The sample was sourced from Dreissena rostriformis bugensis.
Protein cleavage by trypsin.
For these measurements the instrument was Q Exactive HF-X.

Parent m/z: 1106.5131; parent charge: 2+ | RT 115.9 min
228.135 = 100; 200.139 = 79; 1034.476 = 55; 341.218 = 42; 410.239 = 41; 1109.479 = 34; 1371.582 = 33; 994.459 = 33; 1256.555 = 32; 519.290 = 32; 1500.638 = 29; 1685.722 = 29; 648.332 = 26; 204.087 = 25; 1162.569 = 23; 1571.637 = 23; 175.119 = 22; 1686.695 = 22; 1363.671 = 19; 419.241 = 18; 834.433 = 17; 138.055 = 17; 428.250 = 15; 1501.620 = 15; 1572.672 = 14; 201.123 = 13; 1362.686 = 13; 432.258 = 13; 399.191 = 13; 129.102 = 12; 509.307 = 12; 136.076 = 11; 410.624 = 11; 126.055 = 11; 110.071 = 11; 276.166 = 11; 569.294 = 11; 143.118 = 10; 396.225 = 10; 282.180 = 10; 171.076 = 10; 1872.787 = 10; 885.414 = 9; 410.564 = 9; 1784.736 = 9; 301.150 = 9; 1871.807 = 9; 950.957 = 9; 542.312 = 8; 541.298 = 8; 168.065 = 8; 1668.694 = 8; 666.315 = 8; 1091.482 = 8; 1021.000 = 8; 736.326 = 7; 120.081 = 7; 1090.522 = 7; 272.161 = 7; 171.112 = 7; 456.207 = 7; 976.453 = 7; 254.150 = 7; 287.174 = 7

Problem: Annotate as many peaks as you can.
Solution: y1 +R (175.12) | y2 +T (276.17) | y4 +GV (432.26) | y5 +S (519.29) | y6 +E (648.33) | y8 +SV (834.43) | y9 +C[Carbamidomethyl] (994.46) | y10 +D (1109.48) | y11 +F (1256.56) | y12 +D (1371.58) | y13 +E (1500.64) | y15 +NA (1685.72) | y17 +SV (1871.81) | b2 +NI (228.14) | b3 +L (341.22) | b4 +S (428.25) | y9-H2O (976.45) | y10-H2O (1091.48) | y15-NH3 (1668.69) | b4-H2O (410.24) | b5-H2O (509.31) | a2 (200.14) | int(LS) (201.12) | int(SVN) (301.15) | imm F (120.08)

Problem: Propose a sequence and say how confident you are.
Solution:
#1 NILSVNAEDFDC[Carbamidomethyl]SVESGVTR (secure, 99%)
Another precursor seems to contribute: GITFDSGGISIKPSANMDLMR (2+, m/z 1105.56): b2 (171.11) | b3 (272.16) | y3 (419.24) | y9 (1034.48) | y10 (1162.57) | y12 (1362.69)